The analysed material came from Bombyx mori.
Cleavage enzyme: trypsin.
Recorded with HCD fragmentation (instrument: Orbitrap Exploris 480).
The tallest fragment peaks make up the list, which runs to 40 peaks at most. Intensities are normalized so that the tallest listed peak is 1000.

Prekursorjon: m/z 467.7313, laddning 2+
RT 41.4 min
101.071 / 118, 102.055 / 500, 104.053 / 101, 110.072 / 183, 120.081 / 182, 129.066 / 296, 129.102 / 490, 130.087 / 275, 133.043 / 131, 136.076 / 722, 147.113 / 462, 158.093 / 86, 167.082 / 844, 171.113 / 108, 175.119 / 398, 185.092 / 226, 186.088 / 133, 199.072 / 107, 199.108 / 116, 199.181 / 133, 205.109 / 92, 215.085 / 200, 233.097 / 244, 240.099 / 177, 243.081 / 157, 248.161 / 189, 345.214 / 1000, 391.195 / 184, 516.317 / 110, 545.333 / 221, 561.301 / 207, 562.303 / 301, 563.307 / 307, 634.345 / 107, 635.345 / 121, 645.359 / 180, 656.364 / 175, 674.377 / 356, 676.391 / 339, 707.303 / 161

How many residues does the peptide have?
Length: 8 residues.

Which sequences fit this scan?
{"EMESLPTK": "99%"}

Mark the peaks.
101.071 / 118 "n/a", 102.055 / 500 "a1", 104.053 / 101 "imm M", 110.072 / 183 "n/a", 120.081 / 182 "n/a", 129.066 / 296 "n/a", 129.102 / 490 "y1-H2O", 130.087 / 275 "y1-NH3", 133.043 / 131 "n/a", 136.076 / 722 "n/a", 147.113 / 462 "y1", 158.093 / 86 "n/a", 167.082 / 844 "n/a", 171.113 / 108 "n/a", 175.119 / 398 "n/a", 185.092 / 226 "n/a", 186.088 / 133 "n/a", 199.072 / 107 "n/a", 199.108 / 116 "n/a", 199.181 / 133 "n/a", 205.109 / 92 "n/a", 215.085 / 200 "n/a", 233.097 / 244 "a2", 240.099 / 177 "n/a", 243.081 / 157 "b2-H2O", 248.161 / 189 "y2", 345.214 / 1000 "y3", 391.195 / 184 "n/a", 516.317 / 110 "n/a", 545.333 / 221 "y5", 561.301 / 207 "n/a", 562.303 / 301 "n/a", 563.307 / 307 "n/a", 634.345 / 107 "n/a", 635.345 / 121 "n/a", 645.359 / 180 "n/a", 656.364 / 175 "y6-H2O", 674.377 / 356 "y6", 676.391 / 339 "n/a", 707.303 / 161 "n/a"